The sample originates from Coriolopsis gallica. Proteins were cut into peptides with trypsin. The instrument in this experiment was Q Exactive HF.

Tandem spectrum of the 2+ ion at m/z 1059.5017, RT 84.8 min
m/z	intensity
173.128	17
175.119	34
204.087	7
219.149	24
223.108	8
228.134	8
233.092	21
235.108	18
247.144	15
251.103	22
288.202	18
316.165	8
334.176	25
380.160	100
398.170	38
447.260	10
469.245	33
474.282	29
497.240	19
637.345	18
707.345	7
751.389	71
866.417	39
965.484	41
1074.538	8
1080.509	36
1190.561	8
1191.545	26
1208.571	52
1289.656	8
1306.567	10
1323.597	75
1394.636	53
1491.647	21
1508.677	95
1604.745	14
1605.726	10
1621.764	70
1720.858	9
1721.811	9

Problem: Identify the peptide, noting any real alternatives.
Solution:
- YSFVLNADQDVDNYWIR | secure, 99%

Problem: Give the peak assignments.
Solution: 175.119 = y_1, 219.149 = internal FV-CO, 223.108 = a_2, 228.134 = internal LN, 233.092 = b_2-H2O, 235.108 = internal SF, 247.144 = internal FV, 251.103 = b_2, 288.202 = y_2, 316.165 = internal SFV-H2O, 334.176 = internal SFV, 380.160 = b_3-H2O, 398.170 = b_3, 447.260 = internal SFVL, 469.245 = a_4, 474.282 = y_3, 497.240 = b_4, 637.345 = y_4, 707.345 = b_6-NH3, 751.389 = y_5, 866.417 = y_6, 965.484 = y_7, 1080.509 = y_8, 1190.561 = y_9-H2O, 1191.545 = y_9-NH3, 1208.571 = y_9, 1306.567 = y_10-NH3, 1323.597 = y_10, 1394.636 = y_11, 1491.647 = y_12-NH3, 1508.677 = y_12, 1604.745 = y_13-NH3, 1605.726 = y_13-NH3 iso1, 1621.764 = y_13